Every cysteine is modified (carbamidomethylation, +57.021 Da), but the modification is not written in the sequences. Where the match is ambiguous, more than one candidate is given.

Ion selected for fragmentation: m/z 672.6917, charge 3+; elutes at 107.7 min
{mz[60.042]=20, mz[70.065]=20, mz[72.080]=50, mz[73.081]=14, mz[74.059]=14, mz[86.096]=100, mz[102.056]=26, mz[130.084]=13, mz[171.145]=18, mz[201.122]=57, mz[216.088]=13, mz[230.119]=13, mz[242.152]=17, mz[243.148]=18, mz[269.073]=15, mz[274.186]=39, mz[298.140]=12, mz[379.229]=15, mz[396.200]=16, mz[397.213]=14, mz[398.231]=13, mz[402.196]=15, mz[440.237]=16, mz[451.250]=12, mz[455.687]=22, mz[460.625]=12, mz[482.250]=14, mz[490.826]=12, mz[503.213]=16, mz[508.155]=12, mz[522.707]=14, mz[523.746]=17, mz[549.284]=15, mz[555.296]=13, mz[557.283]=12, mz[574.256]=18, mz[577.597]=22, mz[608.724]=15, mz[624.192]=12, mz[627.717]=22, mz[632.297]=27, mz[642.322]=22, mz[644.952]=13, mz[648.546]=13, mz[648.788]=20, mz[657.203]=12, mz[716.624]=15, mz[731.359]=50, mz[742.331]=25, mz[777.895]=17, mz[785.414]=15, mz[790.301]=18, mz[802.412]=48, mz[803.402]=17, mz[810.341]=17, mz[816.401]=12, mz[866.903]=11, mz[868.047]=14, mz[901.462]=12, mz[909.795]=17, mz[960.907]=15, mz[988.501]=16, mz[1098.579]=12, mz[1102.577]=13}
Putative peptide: DLSVGALASTLSVAVNEDVR - probable, 90%
Modified residues: none | Error: -0.1 ppm | Cleavages seen: 6 of 19 | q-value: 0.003 | Taxon: Haloferax mediterranei | Neutral mass: 2015.053 Da | Residues the ladder does not order: D1-L11, N16-D18, V19-R20
Peak annotations:
{mz[60.042]=20 <none>, mz[70.065]=20 <none>, mz[72.080]=50 <Imm-V>, mz[73.081]=14 <none>, mz[74.059]=14 <Imm-T>, mz[86.096]=100 <Imm-L/I>, mz[102.056]=26 <Imm-E>, mz[130.084]=13 <none>, mz[171.145]=18 <none>, mz[201.122]=57 <a2>, mz[216.088]=13 <none>, mz[230.119]=13 <none>, mz[242.152]=17 <none>, mz[243.148]=18 <none>, mz[269.073]=15 <none>, mz[274.186]=39 <y2>, mz[298.140]=12 <b3-H2O>, mz[379.229]=15 <none>, mz[396.200]=16 <none>, mz[397.213]=14 <b4-H2O>, mz[398.231]=13 <none>, mz[402.196]=15 <none>, mz[440.237]=16 <none>, mz[451.250]=12 <none>, mz[455.687]=22 <none>, mz[460.625]=12 <none>, mz[482.250]=14 <none>, mz[490.826]=12 <none>, mz[503.213]=16 <none>, mz[508.155]=12 <none>, mz[522.707]=14 <none>, mz[523.746]=17 <none>, mz[549.284]=15 <none>, mz[555.296]=13 <none>, mz[557.283]=12 <none>, mz[574.256]=18 <none>, mz[577.597]=22 <none>, mz[608.724]=15 <none>, mz[624.192]=12 <none>, mz[627.717]=22 <none>, mz[632.297]=27 <y5>, mz[642.322]=22 <none>, mz[644.952]=13 <none>, mz[648.546]=13 <none>, mz[648.788]=20 <none>, mz[657.203]=12 <none>, mz[716.624]=15 <none>, mz[731.359]=50 <y6>, mz[742.331]=25 <none>, mz[777.895]=17 <none>, mz[785.414]=15 <none>, mz[790.301]=18 <none>, mz[802.412]=48 <y7>, mz[803.402]=17 <none>, mz[810.341]=17 <none>, mz[816.401]=12 <none>, mz[866.903]=11 <none>, mz[868.047]=14 <none>, mz[901.462]=12 <y8>, mz[909.795]=17 <none>, mz[960.907]=15 <none>, mz[988.501]=16 <y9>, mz[1098.579]=12 <none>, mz[1102.577]=13 <none>}

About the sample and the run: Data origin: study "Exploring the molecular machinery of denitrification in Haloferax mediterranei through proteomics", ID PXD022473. Organism(s): Haloferax mediterranei ATCC 33500. Conditions of this sample: strain: R-4 (ATCC 33500); material: membrane fraction (detergent micelles); genotype: wild type; treatment: anaerobic with 50 mM nitrate (denitrifying); time: 6 days anaerobic incubation; medium: 20% salt water with 0.5% yeast extract; extract: Triton X-100 solubilised membrane proteins; method: reversed-phase peptide LC, positive ESI QTOF, Auto MS/MS. Peptides were produced with trypsin as the protease. Fragmentation used: CID.